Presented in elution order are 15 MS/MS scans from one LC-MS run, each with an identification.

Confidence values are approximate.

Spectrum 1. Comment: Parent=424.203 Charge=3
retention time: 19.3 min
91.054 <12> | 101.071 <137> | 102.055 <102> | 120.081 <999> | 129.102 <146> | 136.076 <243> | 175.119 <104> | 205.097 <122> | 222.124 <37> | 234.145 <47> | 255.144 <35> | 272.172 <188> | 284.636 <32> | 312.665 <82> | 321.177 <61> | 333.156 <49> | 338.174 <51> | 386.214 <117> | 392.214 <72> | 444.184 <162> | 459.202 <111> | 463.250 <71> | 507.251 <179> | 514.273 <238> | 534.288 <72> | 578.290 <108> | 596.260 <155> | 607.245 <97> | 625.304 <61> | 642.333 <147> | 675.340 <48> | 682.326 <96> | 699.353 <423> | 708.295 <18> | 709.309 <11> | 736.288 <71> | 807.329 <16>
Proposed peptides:
* [Acetyl]-MERHPASASSR 99%
PTMs: acetylation on the N-terminus; Formula: C50H83N19O18S; Matched intensity: 18%; Bond coverage: 5 of 10; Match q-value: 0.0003; Order not fixed by the main ion series: M1-R3, S7-S10
Interpreted peaks: 102.055 -> E immonium, 175.119 -> y1, 338.174 -> y7++, 459.202 -> b3, 507.251 -> y5, 578.290 -> y6, 596.260 -> b4, 675.340 -> y7
Apparently also in the isolation window: FGQQNPR/2 at m/z 423.71, with 205.097 -> b2, 272.172 -> y2, 333.156 -> b3, 386.214 -> y3, 514.273 -> y4, 642.333 -> y5, 699.353 -> y6

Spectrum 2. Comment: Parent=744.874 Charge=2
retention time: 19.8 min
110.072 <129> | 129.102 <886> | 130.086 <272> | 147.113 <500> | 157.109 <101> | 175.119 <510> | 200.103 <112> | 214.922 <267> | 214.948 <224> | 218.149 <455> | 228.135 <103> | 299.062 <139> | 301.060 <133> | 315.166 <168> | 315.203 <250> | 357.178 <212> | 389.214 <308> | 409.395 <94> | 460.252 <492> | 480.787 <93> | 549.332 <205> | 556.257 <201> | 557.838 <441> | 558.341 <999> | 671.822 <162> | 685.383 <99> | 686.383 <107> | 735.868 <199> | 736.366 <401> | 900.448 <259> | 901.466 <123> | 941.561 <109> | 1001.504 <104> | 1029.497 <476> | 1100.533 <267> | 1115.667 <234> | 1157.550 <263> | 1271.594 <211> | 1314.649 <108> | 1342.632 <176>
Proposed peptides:
* RAAGSQESLEAGNAK 90%
PTMs: none; Formula: C59H101N21O24; Matched intensity: 54%; Bond coverage: 6 of 14; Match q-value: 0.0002; Order not fixed by the main ion series: R1-L9
Interpreted peaks: 129.102 -> y1-H2O, 130.086 -> y1-NH3, 147.113 -> y1, 200.103 -> int AAG, 218.149 -> y2, 315.166 -> y3-NH3, 389.214 -> y4, 460.252 -> y5, 671.822 -> b14++, 735.868 -> precursor-H2O++, 736.366 -> precursor-NH3++, 900.448 -> b9, 1001.504 -> a10, 1029.497 -> b10, 1100.533 -> b11, 1157.550 -> b12, 1271.594 -> b13, 1342.632 -> b14

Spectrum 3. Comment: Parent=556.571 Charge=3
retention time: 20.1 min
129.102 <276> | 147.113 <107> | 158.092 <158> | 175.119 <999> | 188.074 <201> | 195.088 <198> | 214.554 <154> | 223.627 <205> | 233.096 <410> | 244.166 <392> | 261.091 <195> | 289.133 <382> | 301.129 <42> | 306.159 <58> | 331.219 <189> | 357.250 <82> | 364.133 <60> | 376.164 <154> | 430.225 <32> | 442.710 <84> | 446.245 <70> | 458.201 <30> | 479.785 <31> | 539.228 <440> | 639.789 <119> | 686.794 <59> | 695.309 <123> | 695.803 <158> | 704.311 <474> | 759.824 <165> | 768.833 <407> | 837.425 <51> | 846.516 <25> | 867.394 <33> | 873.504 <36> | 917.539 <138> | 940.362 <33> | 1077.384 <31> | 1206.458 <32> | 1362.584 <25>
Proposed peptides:
* MEEEQHHWDDRR 99%
PTMs: none; Formula: C68H98N24O24S; Matched intensity: 55%; Bond coverage: 7 of 11; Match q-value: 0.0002; Order not fixed by the main ion series: E4-H6, H7-D9
Interpreted peaks: 158.092 -> y1-NH3, 175.119 -> y1, 223.627 -> y3++, 233.096 -> a2, 261.091 -> b2, 331.219 -> y2, 442.710 -> y6++, 446.245 -> y3, 639.789 -> y9++, 695.309 -> y10-H2O++, 695.803 -> y10-NH3++, 704.311 -> y10++, 759.824 -> y11-H2O++, 768.833 -> y11++, 867.394 -> y6-NH3

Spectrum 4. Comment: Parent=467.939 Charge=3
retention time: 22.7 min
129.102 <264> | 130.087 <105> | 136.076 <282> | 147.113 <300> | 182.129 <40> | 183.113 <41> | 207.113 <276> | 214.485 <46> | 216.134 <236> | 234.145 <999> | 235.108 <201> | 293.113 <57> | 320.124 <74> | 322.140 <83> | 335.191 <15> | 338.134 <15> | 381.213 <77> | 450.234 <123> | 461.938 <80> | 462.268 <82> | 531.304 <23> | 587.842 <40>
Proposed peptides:
* QVIVRKEDVTSK 90%
PTMs: none; Formula: C60H108N18O20; Matched intensity: 62%; Bond coverage: 5 of 11; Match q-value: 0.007; Order not fixed by the main ion series: Q1-V2, V4-V9
Interpreted peaks: 129.102 -> y1-H2O, 130.087 -> y1-NH3, 147.113 -> y1, 216.134 -> y2-H2O, 234.145 -> y2, 335.191 -> y3, 461.938 -> precursor-H2O+++, 462.268 -> precursor-NH3+++, 531.304 -> y9++, 587.842 -> y10++

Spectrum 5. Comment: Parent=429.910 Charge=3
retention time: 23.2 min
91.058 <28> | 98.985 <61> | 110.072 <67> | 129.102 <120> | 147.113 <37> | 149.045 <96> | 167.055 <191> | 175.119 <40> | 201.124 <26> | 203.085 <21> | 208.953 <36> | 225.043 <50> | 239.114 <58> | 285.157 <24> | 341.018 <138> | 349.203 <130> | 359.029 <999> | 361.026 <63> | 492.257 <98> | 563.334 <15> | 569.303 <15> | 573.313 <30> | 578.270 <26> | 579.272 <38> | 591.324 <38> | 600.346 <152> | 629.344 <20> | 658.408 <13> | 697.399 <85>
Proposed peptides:
* HTVPGVPPAREK 90%
PTMs: none; Formula: C57H94N18O16; Matched intensity: 31%; Bond coverage: 5 of 11; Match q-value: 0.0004; Order not fixed by the main ion series: H1-T2, V3-G5, P8-E11
Interpreted peaks: 110.072 -> H immonium, 129.102 -> y1-H2O, 147.113 -> y1, 239.114 -> b2, 349.203 -> y6++, 492.257 -> b5, 563.334 -> a6, 573.313 -> b6-H2O, 591.324 -> b6, 600.346 -> y5, 697.399 -> y6

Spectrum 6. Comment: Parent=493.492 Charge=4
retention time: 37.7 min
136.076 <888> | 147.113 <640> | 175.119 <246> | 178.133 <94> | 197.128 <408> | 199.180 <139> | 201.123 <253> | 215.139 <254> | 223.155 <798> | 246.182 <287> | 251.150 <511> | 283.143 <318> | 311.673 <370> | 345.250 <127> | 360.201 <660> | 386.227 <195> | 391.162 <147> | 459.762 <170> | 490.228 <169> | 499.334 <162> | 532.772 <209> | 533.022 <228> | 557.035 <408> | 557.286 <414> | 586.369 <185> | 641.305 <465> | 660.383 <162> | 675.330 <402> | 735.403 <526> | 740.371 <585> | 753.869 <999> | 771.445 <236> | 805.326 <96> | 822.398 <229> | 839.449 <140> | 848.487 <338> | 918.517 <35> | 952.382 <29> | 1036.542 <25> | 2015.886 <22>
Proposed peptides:
* KEESEDSFTFGQSPVKR 90%
PTMs: none; Formula: C85H131N23O31; Matched intensity: 15%; Bond coverage: 7 of 16; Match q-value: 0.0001; Order not fixed by the main ion series: K1-S7, G11-Q12, P14-K16
Interpreted peaks: 175.119 -> y1, 386.227 -> y7++, 459.762 -> y8++, 499.334 -> y4, 586.369 -> y5, 740.371 -> y13-H2O++, 771.445 -> y7, 805.326 -> b7, 918.517 -> y8, 952.382 -> b8
Apparently also in the isolation window: HINFEVVK/2 at m/z 493.28, with 147.113 -> y1, 246.182 -> y2, 251.150 -> b2, 345.250 -> y3, 641.305 -> b5, 735.403 -> y6, 848.487 -> y7

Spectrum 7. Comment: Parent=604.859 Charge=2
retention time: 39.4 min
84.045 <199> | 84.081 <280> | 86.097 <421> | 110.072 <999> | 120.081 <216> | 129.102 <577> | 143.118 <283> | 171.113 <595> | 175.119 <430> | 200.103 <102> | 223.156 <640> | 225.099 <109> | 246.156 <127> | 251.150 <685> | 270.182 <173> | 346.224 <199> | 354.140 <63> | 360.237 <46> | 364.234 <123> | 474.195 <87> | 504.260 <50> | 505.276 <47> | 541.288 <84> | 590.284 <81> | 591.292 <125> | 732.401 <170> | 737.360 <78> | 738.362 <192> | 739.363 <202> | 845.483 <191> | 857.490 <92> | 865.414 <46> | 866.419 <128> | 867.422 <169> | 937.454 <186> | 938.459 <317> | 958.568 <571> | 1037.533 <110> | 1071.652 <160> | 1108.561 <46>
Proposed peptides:
* HLLISQQTLR 99%
PTMs: none; Formula: C53H93N17O15; Matched intensity: 51%; Bond coverage: 5 of 9; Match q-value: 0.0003; Order not fixed by the main ion series: S5-L9
Interpreted peaks: 84.045 -> Q-NH3 immonium, 86.097 -> L/I immonium, 110.072 -> H immonium, 175.119 -> y1, 223.156 -> a2, 251.150 -> b2, 346.224 -> b3-H2O, 364.234 -> b3, 732.401 -> y6, 845.483 -> y7, 958.568 -> y8, 1071.652 -> y9

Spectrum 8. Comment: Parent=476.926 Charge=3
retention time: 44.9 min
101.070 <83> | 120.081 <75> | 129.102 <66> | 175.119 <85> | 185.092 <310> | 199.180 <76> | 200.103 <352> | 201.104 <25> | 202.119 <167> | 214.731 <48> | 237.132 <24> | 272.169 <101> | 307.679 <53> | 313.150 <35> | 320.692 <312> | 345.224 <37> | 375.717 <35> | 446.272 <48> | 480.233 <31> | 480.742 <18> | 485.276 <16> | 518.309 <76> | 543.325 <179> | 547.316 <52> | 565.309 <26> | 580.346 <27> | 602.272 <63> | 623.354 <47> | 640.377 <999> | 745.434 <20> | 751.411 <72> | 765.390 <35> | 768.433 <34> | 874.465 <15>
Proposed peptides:
* HVLSQVSMTTGLR 90%
PTMs: none; Formula: C60H105N19O19S; Matched intensity: 13%; Bond coverage: 8 of 12; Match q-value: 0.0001; Order not fixed by the main ion series: H1-V2, L3-Q5, G11-L12
Interpreted peaks: 101.070 -> Q immonium, 175.119 -> y1, 237.132 -> b2, 345.224 -> y3, 446.272 -> y4, 547.316 -> y5, 565.309 -> b5, 751.411 -> b7, 765.390 -> y7

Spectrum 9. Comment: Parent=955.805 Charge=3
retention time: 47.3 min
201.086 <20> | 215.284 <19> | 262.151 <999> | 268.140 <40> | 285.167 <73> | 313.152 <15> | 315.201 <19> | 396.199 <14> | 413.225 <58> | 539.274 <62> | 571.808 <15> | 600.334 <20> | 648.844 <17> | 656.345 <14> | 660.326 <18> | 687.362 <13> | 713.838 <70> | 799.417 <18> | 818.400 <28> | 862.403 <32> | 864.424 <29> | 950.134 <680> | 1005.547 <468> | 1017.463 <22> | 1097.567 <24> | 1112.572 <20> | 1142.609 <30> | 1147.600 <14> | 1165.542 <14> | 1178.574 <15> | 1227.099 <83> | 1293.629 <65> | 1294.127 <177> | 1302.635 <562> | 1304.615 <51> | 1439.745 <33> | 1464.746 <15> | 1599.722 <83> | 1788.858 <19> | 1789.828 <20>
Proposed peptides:
* QRQPPLLGDHPAEYGEGRGFPSVDSR 90%
PTMs: none; Formula: C124H189N39O40; Matched intensity: 90%; Bond coverage: 10 of 25; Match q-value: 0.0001; Order not fixed by the main ion series: Q1-R2, P5-D9, P11-E13, Y14-E16, G17-R18, G19-F20, P21-D24, S25-R26
Interpreted peaks: 201.086 -> int AE, 262.151 -> y2, 268.140 -> b2-NH3, 285.167 -> b2, 396.199 -> b3-NH3, 413.225 -> b3, 539.274 -> y10++, 571.808 -> b10++, 660.326 -> y6, 713.838 -> y13++, 818.400 -> y23+++, 862.403 -> y16++, 864.424 -> y8, 950.134 -> precursor-NH3+++, 1005.547 -> b9, 1142.609 -> b10, 1178.574 -> y22++, 1227.099 -> y23++, 1293.629 -> b24-H2O++, 1294.127 -> b24-NH3++, 1302.635 -> b24++, 1439.745 -> b13, 1788.858 -> b16

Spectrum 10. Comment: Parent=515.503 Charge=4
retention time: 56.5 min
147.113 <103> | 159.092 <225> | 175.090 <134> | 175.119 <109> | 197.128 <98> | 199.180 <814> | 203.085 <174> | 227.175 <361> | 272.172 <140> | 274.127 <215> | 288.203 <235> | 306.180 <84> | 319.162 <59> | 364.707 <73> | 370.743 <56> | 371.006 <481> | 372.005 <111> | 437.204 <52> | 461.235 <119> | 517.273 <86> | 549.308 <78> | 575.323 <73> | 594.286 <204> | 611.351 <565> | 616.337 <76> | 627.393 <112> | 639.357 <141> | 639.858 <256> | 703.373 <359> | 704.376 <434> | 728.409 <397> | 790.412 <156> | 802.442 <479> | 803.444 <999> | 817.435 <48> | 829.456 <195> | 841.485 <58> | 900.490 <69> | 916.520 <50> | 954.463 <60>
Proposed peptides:
* SDAIGPREQWEPVFQDGK 90%
PTMs: none; Formula: C91H135N25O30; Matched intensity: 9%; Bond coverage: 5 of 17; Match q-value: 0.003; Order not fixed by the main ion series: S1-Q9, W10-E11, P12-V13, F14-Q15, D16-G17
Interpreted peaks: 147.113 -> y1, 159.092 -> W immonium, 319.162 -> y3, 594.286 -> y5, 790.412 -> y7, 954.463 -> b9
Apparently also in the isolation window: LIVSVNDLR/2 at m/z 514.81, with 175.119 -> y1, 227.175 -> b2, 288.203 -> y2, 517.273 -> y4, 616.337 -> y5, 703.373 -> y6, 802.442 -> y7

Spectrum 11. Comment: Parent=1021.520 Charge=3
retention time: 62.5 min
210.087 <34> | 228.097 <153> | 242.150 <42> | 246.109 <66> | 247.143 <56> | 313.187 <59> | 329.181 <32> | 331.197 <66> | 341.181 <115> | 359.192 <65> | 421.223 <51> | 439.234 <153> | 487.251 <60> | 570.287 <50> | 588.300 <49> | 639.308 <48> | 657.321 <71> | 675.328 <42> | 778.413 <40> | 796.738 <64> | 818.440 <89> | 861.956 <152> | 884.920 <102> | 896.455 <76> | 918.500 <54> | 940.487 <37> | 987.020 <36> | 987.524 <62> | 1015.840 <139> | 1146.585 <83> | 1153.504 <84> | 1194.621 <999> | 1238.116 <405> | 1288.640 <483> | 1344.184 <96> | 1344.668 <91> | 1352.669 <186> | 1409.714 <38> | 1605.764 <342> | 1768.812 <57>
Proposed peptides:
* ASSLQTSPGSSSHLSPRPPLGSSLSPWWR 90%
PTMs: none; Formula: C135H208N40O42; Matched intensity: 71%; Bond coverage: 9 of 28; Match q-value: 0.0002; Order not fixed by the main ion series: A1-S3, P8-S12, P16-R29
Interpreted peaks: 228.097 -> b3-H2O, 242.150 -> int LQ, 246.109 -> b3, 329.181 -> int SLQ, 331.197 -> a4, 341.181 -> b4-H2O, 359.192 -> b4, 487.251 -> b5, 570.287 -> b6-H2O, 588.300 -> b6, 657.321 -> b7-H2O, 675.328 -> b7, 818.440 -> y14++, 861.956 -> y15++, 918.500 -> y16++, 987.020 -> y17++, 987.524 -> y17++ iso1, 1015.840 -> precursor-NH3+++, 1194.621 -> y22++, 1238.116 -> y23++, 1288.640 -> y24++, 1344.184 -> y25-NH3++, 1352.669 -> y25++
Apparently also in the isolation window: KFYPLEIDYGQDEEAVK/2 at m/z 1022.50, with 439.234 -> b3, 778.413 -> b6, 1153.504 -> y10, 1605.764 -> y14

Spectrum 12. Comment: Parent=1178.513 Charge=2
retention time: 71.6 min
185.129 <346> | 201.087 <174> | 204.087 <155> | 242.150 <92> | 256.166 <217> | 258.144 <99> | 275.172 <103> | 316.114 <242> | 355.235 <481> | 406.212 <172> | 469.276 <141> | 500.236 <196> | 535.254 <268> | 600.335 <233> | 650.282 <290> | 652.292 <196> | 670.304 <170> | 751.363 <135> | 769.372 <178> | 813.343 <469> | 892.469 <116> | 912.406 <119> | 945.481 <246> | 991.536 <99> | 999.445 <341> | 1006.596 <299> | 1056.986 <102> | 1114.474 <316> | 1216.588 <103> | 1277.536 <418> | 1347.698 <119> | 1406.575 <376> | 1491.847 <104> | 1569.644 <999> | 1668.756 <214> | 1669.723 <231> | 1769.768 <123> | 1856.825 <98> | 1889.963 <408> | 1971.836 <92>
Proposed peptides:
* ALAEDSTVYEYDSVYDEMQK 99%
PTMs: none; Formula: C102H150N22O40S; Matched intensity: 61%; Bond coverage: 15 of 19; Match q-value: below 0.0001; Order not fixed by the main ion series: A1-L2, E4-D5, T7-V8, Q19-K20
Interpreted peaks: 185.129 -> b2, 201.087 -> int AE, 256.166 -> b3, 258.144 -> y2-NH3, 275.172 -> y2, 316.114 -> int AED, 406.212 -> y3, 500.236 -> b5, 535.254 -> y4, 650.282 -> y5, 670.304 -> b7-H2O, 769.372 -> b8-H2O, 813.343 -> y6, 912.406 -> y7, 999.445 -> y8, 1114.474 -> y9, 1277.536 -> y10, 1406.575 -> y11, 1569.644 -> y12, 1769.768 -> y14

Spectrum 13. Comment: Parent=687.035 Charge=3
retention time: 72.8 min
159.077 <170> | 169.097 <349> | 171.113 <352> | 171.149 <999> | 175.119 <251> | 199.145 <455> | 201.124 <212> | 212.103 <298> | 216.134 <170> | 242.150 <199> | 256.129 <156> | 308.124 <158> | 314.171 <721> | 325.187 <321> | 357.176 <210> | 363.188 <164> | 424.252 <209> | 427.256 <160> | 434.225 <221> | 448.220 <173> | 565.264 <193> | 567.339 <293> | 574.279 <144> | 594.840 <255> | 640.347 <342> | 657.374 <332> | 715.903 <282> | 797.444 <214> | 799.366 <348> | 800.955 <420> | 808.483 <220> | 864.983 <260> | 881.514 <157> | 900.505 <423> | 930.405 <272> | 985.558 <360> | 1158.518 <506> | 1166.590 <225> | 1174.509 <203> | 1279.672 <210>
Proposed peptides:
* LGADPNLVLDDGAAAVHLAAR 90%
PTMs: none; Formula: C89H147N27O29; Matched intensity: 23%; Bond coverage: 8 of 20; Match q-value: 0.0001; Order not fixed by the main ion series: L1-G2, P5-V8, D10-A13, A14-V16, H17-A20
Interpreted peaks: 171.113 -> b2, 175.119 -> y1, 242.150 -> b3, 325.187 -> y6-NH3++, 357.176 -> b4, 567.339 -> y5, 640.347 -> y13++, 808.483 -> y8, 1166.590 -> y12, 1279.672 -> y13
Apparently also in the isolation window: VVDLM[Oxidation]AYMASKE/2 at m/z 686.83, with 199.145 -> b2, 314.171 -> b3, 363.188 -> y3, 427.256 -> b4, 434.225 -> y4, 565.264 -> y5, 799.366 -> y7, 1174.509 -> y10

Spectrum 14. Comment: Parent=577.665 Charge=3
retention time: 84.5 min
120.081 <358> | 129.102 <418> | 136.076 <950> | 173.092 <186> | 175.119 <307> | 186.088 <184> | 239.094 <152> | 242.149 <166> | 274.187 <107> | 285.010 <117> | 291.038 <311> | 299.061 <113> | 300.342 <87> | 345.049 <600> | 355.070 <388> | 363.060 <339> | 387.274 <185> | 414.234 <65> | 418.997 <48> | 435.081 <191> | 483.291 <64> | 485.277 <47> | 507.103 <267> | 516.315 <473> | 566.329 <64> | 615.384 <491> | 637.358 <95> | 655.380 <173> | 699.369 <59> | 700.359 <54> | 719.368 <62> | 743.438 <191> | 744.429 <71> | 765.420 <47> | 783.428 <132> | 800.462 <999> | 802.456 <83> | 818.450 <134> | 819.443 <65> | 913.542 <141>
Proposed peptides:
* TALQVAAYLGQVELVR 99%
PTMs: none; Formula: C78H131N21O23; Matched intensity: 56%; Bond coverage: 11 of 15; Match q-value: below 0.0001; Order not fixed by the main ion series: T1-A2, L3-Q4, V5-A7
Interpreted peaks: 136.076 -> Y immonium, 173.092 -> b2, 175.119 -> y1, 186.088 -> int GQ, 242.149 -> int LQ, 274.187 -> y2, 387.274 -> y3, 414.234 -> b4, 516.315 -> y4, 566.329 -> b6-H2O, 615.384 -> y5, 637.358 -> b7-H2O, 655.380 -> b7, 743.438 -> y6, 783.428 -> y7-NH3, 800.462 -> y7, 818.450 -> b8, 913.542 -> y8

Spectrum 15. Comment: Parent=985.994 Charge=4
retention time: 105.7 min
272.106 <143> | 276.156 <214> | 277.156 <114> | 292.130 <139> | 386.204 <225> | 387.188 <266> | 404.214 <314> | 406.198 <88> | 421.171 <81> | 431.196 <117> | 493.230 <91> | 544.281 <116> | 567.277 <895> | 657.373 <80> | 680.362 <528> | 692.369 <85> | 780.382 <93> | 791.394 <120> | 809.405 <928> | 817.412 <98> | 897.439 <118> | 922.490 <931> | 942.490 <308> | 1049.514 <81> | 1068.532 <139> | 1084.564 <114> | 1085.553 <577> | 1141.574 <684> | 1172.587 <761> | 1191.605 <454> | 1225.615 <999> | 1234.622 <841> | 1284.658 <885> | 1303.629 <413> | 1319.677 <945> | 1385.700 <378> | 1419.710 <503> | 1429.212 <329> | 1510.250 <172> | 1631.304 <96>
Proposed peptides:
* ALMDLLQLAREESAEGRPWDVSVAMSYLEIYQEK 90%
PTMs: none; Formula: C174H274N44O56S2; Matched intensity: 81%; Bond coverage: 16 of 33; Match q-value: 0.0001; Order not fixed by the main ion series: A1-D4, Q7-E12, S13-R17, P18-D20, V21-S22, V23-A24, E33-K34
Interpreted peaks: 276.156 -> y2, 277.156 -> int YL, 292.130 -> int YQ, 386.204 -> y3-H2O, 387.188 -> y3-NH3, 404.214 -> y3, 406.198 -> int YLE, 421.171 -> int YQE, 431.196 -> b4, 493.230 -> int SYLE, 544.281 -> b5, 567.277 -> y4, 657.373 -> b6, 680.362 -> y5, 692.369 -> b12++, 791.394 -> y6-H2O, 809.405 -> y6, 922.490 -> y7, 942.490 -> b17++, 1068.532 -> y8-NH3, 1085.553 -> y8, 1141.574 -> b20++, 1172.587 -> y9, 1225.615 -> b22-H2O++, 1234.622 -> b22++, 1303.629 -> y10, 1319.677 -> b24++, 1419.710 -> b26-H2O++, 1510.250 -> b27++, 1631.304 -> b29++

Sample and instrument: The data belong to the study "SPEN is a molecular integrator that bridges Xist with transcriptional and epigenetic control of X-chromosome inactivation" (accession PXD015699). This one is from Mus musculus. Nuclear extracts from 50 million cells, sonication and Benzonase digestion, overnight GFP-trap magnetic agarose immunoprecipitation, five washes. The sample: material: nuclear extract; extract: GFP-trap immunoprecipitate. Cleaved with trypsin. Mass spectrometer: Q Exactive HF-X. Fragmentation method: HCD.